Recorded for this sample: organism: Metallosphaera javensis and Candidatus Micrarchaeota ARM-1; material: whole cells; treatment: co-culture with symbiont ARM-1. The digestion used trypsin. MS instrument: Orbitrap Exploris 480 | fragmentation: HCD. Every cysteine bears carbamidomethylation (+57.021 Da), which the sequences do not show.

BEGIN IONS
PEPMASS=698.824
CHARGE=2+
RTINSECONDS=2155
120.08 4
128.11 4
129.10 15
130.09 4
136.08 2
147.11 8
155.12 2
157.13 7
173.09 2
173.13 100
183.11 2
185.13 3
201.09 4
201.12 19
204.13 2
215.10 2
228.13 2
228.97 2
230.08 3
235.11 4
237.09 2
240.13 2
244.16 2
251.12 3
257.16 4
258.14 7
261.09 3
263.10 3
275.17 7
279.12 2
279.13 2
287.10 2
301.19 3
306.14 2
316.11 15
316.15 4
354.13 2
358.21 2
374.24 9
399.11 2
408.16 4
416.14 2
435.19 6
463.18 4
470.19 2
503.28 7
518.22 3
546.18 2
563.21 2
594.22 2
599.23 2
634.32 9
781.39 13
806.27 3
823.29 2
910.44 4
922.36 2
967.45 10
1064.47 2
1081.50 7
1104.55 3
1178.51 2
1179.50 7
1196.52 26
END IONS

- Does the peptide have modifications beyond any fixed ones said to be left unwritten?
  None to report.

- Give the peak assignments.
  120.08: immonium F, 129.10: y1-H2O, 130.09: y1-NH3, 147.11: y1, 173.13: a2, 183.11: b2-H2O, 201.12: b2, 215.10: int VD, 228.13: int VQ, 230.08: int DN, 251.12: int FM-CO, 257.16: y2-H2O, 258.14: y2-NH3, 261.09: int ME, 275.17: y2, 279.12: int FM, 287.10: int DNG, 316.15: b3, 374.24: y3, 408.16: int EFM, 416.14: int DNGE, 470.19: b5-NH3, 503.28: y4, 599.23: b6-NH3, 634.32: y5, 781.39: y6, 910.44: y7, 967.45: y8, 1064.47: y9-NH3, 1081.50: y9, 1178.51: y10-H2O, 1179.50: y10-NH3, 1196.52: y10

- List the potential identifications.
  TVDNGEFMEVQK (99%)

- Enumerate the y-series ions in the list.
  y1, y2, y3, y4, y5, y6, y7, y8, y9 and y10.

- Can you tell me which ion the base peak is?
  The peak at m/z 173.13 is a2: the first 2 residues (TV), charge 1+, minus CO.

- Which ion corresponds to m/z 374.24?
  The m/z 374.24 peak is y3, meaning the last 3 residues (VQK), charge 1+.

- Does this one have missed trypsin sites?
  Zero.